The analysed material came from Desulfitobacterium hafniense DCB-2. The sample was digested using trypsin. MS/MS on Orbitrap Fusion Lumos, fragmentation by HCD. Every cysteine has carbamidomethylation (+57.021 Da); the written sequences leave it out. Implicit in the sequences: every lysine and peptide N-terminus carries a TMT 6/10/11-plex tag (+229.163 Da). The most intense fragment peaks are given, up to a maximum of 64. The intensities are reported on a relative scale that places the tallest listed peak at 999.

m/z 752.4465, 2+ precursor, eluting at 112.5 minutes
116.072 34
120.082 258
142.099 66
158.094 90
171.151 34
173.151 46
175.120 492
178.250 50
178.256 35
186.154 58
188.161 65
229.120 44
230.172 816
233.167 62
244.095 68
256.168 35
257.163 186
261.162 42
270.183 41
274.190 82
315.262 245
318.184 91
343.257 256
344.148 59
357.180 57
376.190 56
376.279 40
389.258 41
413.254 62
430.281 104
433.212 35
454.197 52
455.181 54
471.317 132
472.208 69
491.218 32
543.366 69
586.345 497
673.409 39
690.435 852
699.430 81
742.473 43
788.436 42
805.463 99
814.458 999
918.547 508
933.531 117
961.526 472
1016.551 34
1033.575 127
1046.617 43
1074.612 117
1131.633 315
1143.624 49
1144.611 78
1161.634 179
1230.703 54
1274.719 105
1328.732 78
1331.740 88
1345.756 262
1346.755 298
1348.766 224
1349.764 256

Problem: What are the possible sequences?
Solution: LQDLDFIGVVR (99%)

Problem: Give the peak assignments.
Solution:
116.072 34 none
120.082 258 imm(F)
142.099 66 none
158.094 90 y1-NH3+
171.151 34 none
173.151 46 none
175.120 492 y1+
178.250 50 none
178.256 35 none
186.154 58 none
188.161 65 none
229.120 44 internal DL
230.172 816 tag ion
233.167 62 internal FI-CO
244.095 68 internal QD
256.168 35 internal GVV
257.163 186 y2-NH3+
261.162 42 internal FI
270.183 41 internal IGV
274.190 82 y2+
315.262 245 a1+
318.184 91 internal FIG
343.257 256 b1+
344.148 59 internal DLD
357.180 57 internal QDL
376.190 56 internal LDF
376.279 40 none
389.258 41 none
413.254 62 y4-NH3+
430.281 104 y4+
433.212 35 internal DFIG
454.197 52 none
455.181 54 none
471.317 132 b2+
472.208 69 internal QDLD
491.218 32 internal DLDF
543.366 69 y5+
586.345 497 b3+
673.409 39 y6-NH3+
690.435 852 y6+
699.430 81 b4+
742.473 43 none
788.436 42 y7-NH3+
805.463 99 y7+
814.458 999 b5+
918.547 508 y8+
933.531 117 a6+
961.526 472 b6+
1016.551 34 y9-NH3+
1033.575 127 y9+
1046.617 43 a7+
1074.612 117 b7+
1131.633 315 b8+
1143.624 49 y10-H2O+
1144.611 78 y10-NH3+
1161.634 179 y10+
1230.703 54 b9+
1274.719 105 none
1328.732 78 none
1331.740 88 none
1345.756 262 none
1346.755 298 none
1348.766 224 none
1349.764 256 none

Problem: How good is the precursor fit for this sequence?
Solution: Error +8.3 ppm vs. calculated m/z 752.4403.

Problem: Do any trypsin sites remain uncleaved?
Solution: No missed cleavages.